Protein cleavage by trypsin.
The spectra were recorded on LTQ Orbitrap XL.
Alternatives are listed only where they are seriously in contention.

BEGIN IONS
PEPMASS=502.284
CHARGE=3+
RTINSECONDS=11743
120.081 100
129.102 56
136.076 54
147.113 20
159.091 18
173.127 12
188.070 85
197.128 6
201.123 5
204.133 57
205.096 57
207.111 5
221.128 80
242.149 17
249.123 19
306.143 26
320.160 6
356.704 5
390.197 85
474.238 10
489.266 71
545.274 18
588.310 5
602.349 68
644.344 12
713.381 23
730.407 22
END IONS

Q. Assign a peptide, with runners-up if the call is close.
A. TFAAVTALQLVGEGK
ID confidence: 99%
Alternatives: n/a

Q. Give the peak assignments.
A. 120.081 (Imm-F), 390.197 (y4), 221.128 (a2), 489.266 (y5), 602.349 (y6), 204.133 (y2), 129.102 (y1-H2O), 713.381 (y7-NH3), 730.407 (y7), 147.113 (y1), 249.123 (b2), 242.149 (int(LQ)), 173.127 (int(VT-CO)), 644.344 (b7-H2O), 320.160 (b3), 356.704 (y7-H2O++), 201.123 (int(VT))

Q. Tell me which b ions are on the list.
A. b2 and b3.

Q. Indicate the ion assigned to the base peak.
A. m/z 120.081, ion Imm-F, the immonium ion of phenylalanine.

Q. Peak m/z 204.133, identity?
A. You are looking at y2 at m/z 204.133, which corresponds to the last 2 residues (GK), charge 1+.